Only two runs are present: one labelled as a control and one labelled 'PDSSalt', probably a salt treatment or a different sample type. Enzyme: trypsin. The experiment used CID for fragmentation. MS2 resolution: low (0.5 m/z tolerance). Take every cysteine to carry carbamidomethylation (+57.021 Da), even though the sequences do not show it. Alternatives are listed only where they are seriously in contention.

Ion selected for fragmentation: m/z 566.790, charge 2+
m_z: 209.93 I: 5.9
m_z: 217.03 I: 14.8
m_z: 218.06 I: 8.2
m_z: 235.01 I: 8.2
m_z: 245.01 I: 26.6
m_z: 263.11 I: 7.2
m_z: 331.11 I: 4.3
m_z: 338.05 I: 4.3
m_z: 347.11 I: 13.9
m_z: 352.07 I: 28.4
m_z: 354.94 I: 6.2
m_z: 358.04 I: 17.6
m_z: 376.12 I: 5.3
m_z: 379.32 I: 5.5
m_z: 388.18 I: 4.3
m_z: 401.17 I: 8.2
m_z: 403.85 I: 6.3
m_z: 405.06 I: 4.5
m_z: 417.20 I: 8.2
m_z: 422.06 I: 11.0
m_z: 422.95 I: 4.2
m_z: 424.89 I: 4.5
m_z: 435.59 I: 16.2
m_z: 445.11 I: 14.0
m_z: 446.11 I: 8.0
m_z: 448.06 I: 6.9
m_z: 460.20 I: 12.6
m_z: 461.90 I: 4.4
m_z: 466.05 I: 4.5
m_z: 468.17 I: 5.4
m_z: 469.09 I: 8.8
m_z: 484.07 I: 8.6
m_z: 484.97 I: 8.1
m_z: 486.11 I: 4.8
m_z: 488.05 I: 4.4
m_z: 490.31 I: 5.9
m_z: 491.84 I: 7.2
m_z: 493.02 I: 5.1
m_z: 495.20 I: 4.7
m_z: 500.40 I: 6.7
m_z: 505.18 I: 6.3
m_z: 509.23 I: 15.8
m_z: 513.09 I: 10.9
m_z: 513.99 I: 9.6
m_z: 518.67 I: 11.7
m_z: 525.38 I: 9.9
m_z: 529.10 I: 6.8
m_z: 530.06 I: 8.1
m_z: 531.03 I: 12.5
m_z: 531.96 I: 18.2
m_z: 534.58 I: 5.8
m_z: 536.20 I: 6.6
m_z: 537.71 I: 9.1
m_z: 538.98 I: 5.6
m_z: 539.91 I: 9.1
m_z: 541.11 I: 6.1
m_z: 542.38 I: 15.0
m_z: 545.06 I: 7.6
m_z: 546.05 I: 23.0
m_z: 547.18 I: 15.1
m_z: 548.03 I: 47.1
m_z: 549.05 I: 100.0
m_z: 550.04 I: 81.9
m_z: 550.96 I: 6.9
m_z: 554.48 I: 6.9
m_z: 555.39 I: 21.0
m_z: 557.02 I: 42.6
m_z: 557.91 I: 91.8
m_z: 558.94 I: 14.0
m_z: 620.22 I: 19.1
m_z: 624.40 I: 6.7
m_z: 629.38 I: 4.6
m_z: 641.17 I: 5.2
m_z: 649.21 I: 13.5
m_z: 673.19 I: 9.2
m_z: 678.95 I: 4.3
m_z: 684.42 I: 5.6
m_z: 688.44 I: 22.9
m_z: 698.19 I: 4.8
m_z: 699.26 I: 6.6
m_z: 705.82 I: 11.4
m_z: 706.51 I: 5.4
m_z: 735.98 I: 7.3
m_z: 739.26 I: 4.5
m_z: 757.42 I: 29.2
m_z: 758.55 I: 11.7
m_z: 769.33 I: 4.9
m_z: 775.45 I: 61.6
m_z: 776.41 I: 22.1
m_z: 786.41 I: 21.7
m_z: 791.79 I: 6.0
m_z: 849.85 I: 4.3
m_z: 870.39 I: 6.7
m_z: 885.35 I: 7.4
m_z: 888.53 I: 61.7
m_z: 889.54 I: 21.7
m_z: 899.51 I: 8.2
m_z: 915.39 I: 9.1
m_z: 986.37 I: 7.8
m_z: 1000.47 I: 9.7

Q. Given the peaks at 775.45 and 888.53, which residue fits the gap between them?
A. The observed gap, 113.08, agrees with the residue mass of leucine or isoleucine (L/I), 113.08.

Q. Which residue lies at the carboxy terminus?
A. It is lysine (K).

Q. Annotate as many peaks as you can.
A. a2 217.03, b2 245.01, y3 347.11, b3 358.04, a4 417.20, b4 or y8(2+) 445.11, y4 460.20, y5-18 555.39, parent-18(2+) 557.91, y6 688.44, y7-18 757.42, y7-18 M+1 758.55, y7 775.45, y7 M+1 776.41, b7 786.41, y8 888.53, y8 M+1 889.54, b8 915.39

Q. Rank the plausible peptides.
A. DELSDLLEAK, probability 99%

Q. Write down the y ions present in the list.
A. y3, y4, y6, y7 and y8.

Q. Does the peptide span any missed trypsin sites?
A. Missed cleavages: none.